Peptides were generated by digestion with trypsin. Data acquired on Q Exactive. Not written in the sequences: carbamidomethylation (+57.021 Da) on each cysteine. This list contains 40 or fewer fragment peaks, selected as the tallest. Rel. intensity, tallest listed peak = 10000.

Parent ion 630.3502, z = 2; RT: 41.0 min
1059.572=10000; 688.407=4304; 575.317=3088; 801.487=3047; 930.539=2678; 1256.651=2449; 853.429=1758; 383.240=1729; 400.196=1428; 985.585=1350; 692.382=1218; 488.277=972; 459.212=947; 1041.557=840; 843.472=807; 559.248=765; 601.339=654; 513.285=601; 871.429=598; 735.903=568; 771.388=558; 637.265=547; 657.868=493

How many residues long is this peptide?
Residues: 11.

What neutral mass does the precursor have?
Result 1258.686 Da; calc: (m/z − 1.00728) × 2.

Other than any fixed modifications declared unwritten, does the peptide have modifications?
No reportable modification.

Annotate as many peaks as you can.
y4: 488.277
y5: 575.317
y6: 688.407
y7: 801.487
y8: 930.539
y9: 1059.572
b4: 459.212
y9-H2O: 1041.557

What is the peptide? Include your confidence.
TVEEIISALER (confidence 0.99)